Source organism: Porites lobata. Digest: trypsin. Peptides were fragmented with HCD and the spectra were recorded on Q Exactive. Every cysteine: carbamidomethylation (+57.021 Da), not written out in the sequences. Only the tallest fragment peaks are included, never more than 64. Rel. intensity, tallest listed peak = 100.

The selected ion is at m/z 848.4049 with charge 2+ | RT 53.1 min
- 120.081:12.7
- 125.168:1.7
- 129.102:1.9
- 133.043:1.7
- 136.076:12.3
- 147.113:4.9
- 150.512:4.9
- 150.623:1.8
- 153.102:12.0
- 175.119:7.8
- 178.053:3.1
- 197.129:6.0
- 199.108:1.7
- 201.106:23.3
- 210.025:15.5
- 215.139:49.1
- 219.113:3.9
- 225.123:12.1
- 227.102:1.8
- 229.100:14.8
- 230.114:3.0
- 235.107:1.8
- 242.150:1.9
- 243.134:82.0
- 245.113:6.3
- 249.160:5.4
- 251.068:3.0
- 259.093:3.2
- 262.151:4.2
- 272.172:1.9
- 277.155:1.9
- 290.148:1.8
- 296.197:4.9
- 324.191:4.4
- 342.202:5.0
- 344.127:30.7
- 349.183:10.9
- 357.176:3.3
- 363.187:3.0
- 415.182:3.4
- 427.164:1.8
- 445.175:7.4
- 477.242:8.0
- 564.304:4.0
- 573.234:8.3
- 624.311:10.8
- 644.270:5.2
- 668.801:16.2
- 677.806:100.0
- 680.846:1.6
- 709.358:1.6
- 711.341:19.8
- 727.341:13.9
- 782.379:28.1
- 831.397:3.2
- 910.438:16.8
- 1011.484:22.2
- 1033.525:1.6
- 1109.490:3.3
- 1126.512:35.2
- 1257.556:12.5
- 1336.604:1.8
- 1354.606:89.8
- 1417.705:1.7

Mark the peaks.
677.806,y_12(2+)
1354.606,y_12
243.134,b_2
215.139,a_2
1126.512,y_10
344.127,int(PMD)
782.379,y_7
201.106,int(PM-28)
1011.484,y_9
711.341,y_6
910.438,y_8
668.801,y_12-18(2+)
229.100,int(PM)
727.341,y_13(2+)
120.081,imm F
1257.556,y_11
225.123,b_2-18
349.183,y_3
624.311,y_5
573.234,int(PMDTQ)
477.242,y_4
175.119,y_1
445.175,int(PMDT)
197.129,int(VP)
644.270,int(PMDTQA)
342.202,b_3
324.191,b_3-18
262.151,y_2
1109.490,y_10-17
230.114,int(TQ)
1336.604,y_12-18
235.107,int(SF)

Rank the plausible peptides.
ELVPMDTQASFQSSR
Probability correct: 99%

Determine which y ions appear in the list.
y1, y2, y3, y4, y5, y6, y7, y8, y9, y10, y11, y12 and y13.

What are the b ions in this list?
b2 and b3.

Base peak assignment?
For m/z 677.806, the assignment is y_12(2+): the last 12 residues (PMDTQASFQSSR), charge 2+.

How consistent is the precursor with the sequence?
The m/z calculates to 848.4040, so the error is +1.1 ppm.